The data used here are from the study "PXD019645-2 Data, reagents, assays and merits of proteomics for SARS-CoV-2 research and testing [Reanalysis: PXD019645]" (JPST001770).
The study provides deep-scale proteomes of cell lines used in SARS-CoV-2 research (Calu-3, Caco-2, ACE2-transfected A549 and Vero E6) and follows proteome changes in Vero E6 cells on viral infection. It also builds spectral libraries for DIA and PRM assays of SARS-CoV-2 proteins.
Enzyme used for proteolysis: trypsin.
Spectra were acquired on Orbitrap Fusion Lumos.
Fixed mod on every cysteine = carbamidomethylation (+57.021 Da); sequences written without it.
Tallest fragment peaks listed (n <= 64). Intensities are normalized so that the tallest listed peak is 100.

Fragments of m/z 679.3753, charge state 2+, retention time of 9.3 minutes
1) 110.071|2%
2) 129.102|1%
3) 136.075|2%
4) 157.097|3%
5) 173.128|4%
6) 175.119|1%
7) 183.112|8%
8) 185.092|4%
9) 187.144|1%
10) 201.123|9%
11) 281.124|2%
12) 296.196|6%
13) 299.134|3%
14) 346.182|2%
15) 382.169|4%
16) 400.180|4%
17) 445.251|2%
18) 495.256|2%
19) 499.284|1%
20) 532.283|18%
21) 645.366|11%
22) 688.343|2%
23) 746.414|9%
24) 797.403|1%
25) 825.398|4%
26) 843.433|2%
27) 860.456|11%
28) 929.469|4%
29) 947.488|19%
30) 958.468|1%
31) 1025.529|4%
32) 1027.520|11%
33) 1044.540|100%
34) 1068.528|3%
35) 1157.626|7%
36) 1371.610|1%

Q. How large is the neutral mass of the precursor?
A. It comes to 1356.736 Da, via (m/z − 1.00728) × 2.

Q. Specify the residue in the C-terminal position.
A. R = arginine.

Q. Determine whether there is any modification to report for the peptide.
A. No.

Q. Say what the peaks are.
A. 175.119 (y1 +R); 346.182 (y3 +NG); 445.251 (y4 +V); 532.283 (y5 +S); 645.366 (y6 +I); 746.414 (y7 +T); 860.456 (y8 +N); 947.488 (y9 +S); 1044.540 (y10 +P); 1157.626 (y11 +I); 201.123 (b2 +VT); 843.433 (y8-NH3); 929.469 (y9-H2O); 1027.520 (y10-NH3); 183.112 (b2-H2O); 296.196 (b3-H2O); 173.128 (a2); 157.097 (int(PS-CO)); 185.092 (int(PS)); 281.124 (int(PSN-H2O)); 299.134 (int(PSN)); 400.180 (int(PSNT))

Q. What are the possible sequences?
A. VTIPSNTISVNGR 99%

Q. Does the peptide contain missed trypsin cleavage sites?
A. The peptide contains none.